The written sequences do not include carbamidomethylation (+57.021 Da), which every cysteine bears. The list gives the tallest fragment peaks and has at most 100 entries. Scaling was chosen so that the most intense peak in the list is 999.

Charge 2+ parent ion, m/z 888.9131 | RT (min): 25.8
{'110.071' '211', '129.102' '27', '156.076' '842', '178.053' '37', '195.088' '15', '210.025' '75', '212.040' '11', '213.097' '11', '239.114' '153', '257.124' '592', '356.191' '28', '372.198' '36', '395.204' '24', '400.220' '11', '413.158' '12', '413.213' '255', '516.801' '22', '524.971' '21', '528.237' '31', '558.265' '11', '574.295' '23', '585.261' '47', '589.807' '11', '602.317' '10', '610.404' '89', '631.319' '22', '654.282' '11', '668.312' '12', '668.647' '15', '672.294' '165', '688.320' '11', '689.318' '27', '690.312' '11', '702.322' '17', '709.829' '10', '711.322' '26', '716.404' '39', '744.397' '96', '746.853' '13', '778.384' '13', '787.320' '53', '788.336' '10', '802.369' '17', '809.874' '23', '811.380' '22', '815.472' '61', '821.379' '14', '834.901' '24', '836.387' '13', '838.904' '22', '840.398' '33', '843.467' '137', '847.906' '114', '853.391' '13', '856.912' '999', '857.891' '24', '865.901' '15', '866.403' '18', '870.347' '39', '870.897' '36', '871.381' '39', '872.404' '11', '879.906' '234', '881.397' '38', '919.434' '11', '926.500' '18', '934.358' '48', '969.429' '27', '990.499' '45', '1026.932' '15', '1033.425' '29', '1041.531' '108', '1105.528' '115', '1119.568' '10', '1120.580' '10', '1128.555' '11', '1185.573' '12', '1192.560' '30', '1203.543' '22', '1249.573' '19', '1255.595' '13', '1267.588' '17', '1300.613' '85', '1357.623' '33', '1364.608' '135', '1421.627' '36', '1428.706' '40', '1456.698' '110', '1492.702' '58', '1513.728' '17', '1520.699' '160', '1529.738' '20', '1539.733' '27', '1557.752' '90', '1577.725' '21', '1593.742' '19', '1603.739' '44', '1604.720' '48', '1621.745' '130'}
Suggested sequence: ASGRTTGIVM[+15.9949]DSGDGVTH - confident
PTMs: oxidation on M10
Calculated monoisotopic mass: 1775.8108 Da
Intensity explained: 83%
Bond coverage: 15 of 17
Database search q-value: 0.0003
Precursor neutral mass: 1775.812 Da
Specificity: one end was not made by the enzyme
Stretches of unproven order: G3-R4
Fragment annotation: imm. H (110.071), y1 (156.076), y2-H2O (239.114), y2 (257.124), y3 (356.191), b4 (372.198), y4-H2O (395.204), y4 (413.213), y5 (528.237), b6 (574.295), y6 (585.261), b7 (631.319), y7-H2O (654.282), y7 (672.294), b15(2+) (711.322), a8 (716.404), b8 (744.397), y8 (787.320), b17-H2O(2+) (802.369), y16(2+) (809.874), b17(2+) (811.380), a9 (815.472), b9 (843.467), y17(2+) (853.391), precursor-CH4SO(2+) (856.912), precursor-H2O(2+) (879.906), b10-CH4SO (926.500), y9 (934.358), y10-CH4SO (969.429), b10 (990.499), y10 (1033.425), b11-CH4SO (1041.531), b11 (1105.528), b12-CH4SO (1128.555), b12 (1192.560), b13 (1249.573), b14-CH4SO (1300.613), b15-CH4SO (1357.623), b14 (1364.608), b15 (1421.627), b16-CH4SO (1456.698), a16 (1492.702), b16 (1520.699), b17-CH4SO (1557.752), a17 (1593.742), b17-H2O (1603.739), b17-NH3 (1604.720), b17 (1621.745)

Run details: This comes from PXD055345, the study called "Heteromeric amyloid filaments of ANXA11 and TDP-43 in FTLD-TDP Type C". organism=Homo sapiens. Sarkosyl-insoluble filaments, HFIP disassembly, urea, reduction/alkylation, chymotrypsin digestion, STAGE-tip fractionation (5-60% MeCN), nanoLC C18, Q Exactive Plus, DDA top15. Recorded for this sample: material: prefrontal cortex, sarkosyl-insoluble filament extract; clinical group: FTLD-TDP type C; extract: sarkosyl-insoluble, chymotrypsin digest; fraction: 1. The proteins were cleaved with chymotrypsin. Mass spectrometer Q Exactive Plus, fragmentation HCD.